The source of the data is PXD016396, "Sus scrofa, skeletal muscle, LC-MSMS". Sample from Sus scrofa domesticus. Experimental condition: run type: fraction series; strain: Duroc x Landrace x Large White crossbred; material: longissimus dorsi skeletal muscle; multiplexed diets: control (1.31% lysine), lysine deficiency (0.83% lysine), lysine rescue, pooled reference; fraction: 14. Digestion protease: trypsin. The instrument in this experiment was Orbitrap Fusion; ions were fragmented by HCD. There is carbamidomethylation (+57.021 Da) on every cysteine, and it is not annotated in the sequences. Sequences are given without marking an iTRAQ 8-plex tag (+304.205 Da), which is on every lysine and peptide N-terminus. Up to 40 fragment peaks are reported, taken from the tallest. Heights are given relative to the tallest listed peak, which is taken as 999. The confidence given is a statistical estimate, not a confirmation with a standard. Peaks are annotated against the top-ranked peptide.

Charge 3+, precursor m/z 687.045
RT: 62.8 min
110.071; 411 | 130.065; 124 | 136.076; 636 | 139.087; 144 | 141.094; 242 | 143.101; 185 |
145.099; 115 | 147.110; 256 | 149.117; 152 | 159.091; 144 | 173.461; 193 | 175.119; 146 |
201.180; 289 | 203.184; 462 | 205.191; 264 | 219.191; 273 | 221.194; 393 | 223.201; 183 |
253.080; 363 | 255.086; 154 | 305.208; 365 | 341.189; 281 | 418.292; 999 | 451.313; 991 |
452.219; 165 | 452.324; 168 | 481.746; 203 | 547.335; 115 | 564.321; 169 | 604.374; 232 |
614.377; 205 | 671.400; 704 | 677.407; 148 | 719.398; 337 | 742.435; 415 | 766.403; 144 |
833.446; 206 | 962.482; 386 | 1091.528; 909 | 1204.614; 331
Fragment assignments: 451.313 (y1 +K); 614.377 (y2 +Y); 671.400 (y3 +G); 742.435 (y4 +A); 418.292 (b1 +I); 604.374 (b2 +W); 719.398 (b3 +D); 833.446 (b4 +N); 962.482 (b5 +E); 1091.528 (b6 +E); 1204.614 (b7 +L); 136.076 (immonium Y); 159.091 (immonium W)
Candidate: IWDNEELLAGYK - 99%
Molecular formula: C81[13C]14H147N21[15N]2O27
Calculated mass: 2058.1247 Da
Intensity explained: 52%
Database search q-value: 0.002
Precursor neutral mass: 2058.113 Da